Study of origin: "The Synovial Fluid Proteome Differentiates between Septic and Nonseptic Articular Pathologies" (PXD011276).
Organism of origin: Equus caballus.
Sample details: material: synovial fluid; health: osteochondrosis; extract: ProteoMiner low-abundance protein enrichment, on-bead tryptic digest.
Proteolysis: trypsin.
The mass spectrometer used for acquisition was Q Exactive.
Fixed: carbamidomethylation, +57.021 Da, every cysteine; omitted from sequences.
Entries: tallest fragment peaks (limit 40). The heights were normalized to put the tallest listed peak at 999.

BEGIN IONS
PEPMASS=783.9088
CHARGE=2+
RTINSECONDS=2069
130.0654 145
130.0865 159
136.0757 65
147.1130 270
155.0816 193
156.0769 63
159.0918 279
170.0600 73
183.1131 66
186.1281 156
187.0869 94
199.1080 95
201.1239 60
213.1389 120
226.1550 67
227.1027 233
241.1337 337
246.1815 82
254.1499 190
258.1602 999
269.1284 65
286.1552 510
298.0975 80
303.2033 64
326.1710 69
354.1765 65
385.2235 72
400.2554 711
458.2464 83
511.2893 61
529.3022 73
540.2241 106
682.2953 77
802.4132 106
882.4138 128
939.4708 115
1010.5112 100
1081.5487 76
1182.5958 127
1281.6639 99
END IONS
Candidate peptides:
1. WVVTAAHCIEPGVK	0.99
Formula: C71H111N19O19S; Monoisotopic mass: 1565.8024 Da; Precursor mass error: +0.4 ppm; Cleavages seen: 11 of 13; Protein match: Coagulation factor IX (F9, F6RFT9); Residues: 257-270; Organism: Equus caballus; Measured neutral mass: 1565.803 Da; Residues whose order the peaks leave open: W1-V2, C8-I9
Annotated peaks: a2 258.1602; y4 400.2554; b2 286.1552; immonium W 159.0918; y1 147.1130; internal-EP 227.1027; internal-PG 155.0816; internal-PGV 254.1499; y1-NH3 130.0865; y11 1182.5958; y8 939.4708; y7 802.4132; internal-HCIE 540.2241; y9 1010.5112; y12 1281.6639; internal-EP-CO 199.1080; y2 246.1815; internal-HC 298.0975; y10 1081.5487; y5 529.3022; b3 385.2235; internal-VT-H2O 183.1131; y3 303.2033; y5-H2O 511.2893; internal-VT 201.1239